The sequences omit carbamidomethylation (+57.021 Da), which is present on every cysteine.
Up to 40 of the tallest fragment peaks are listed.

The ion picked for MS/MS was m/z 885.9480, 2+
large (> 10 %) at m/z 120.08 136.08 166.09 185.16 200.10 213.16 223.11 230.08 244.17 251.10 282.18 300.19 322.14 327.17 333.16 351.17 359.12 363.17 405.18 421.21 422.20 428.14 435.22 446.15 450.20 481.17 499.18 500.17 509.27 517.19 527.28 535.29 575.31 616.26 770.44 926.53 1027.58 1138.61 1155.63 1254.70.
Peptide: [Acetyl]-SDNSAVQTGVPAASSLPK
How sure: probable
Close rivals: none
Chemical formula: C74H123N21O29 | Share of listed intensity explained: 52% | Bond coverage: 8 of 17 | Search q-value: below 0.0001 | Measured neutral mass: 1769.881 Da
Assigned peaks:
y2	244.17
y8	770.44
y10	926.53
y11	1027.58
y12	1155.63
y13	1254.70
b3	359.12
b4	446.15
b5	517.19
b6	616.26
y12-NH3	1138.61
b4-H2O	428.14
b5-H2O	499.18
int(DN)	230.08
int(PAAS)	327.17
int(PAASSL)	527.28

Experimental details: Proteins were digested with trypsin. Run on Q Exactive, fragmented with HCD.